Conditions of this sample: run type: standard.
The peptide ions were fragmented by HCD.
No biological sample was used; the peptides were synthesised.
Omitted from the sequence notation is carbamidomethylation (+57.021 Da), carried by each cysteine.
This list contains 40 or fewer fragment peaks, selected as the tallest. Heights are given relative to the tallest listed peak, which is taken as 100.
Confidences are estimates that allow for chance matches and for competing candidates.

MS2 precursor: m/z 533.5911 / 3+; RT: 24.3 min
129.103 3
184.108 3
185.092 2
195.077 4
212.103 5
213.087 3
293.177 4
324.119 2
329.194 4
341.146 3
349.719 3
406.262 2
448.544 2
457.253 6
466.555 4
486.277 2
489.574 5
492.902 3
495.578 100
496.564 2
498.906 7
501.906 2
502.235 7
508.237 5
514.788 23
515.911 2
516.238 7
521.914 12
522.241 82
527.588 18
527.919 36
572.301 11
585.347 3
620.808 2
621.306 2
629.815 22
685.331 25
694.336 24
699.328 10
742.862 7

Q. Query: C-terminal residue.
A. Arginine, written R.

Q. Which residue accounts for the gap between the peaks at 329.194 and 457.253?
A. The gap amounts to 128.059; the matching residue is glutamine (Q) at residue mass 128.059.

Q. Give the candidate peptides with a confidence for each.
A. NPEDDGCLLKQGPR
Match probability: 0.99

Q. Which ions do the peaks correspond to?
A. 329.19 is y3 | 457.25 is y4 | 585.35 is y5 | 293.18 is y5++ | 349.72 is y6++ | 406.26 is y7++ | 486.28 is y8++ | 514.79 is y9++ | 572.30 is y10++ | 629.82 is y11++ | 694.34 is y12++ | 742.86 is y13++ | 495.58 is y13+++ | 212.10 is b2 | 341.15 is b3 | 620.81 is y11-H2O++ | 621.31 is y11-NH3++ | 685.33 is y12-H2O++ | 195.08 is b2-NH3 | 324.12 is b3-NH3 | 184.11 is a2 | 527.59 is precursor-H2O+++ | 527.92 is precursor-NH3+++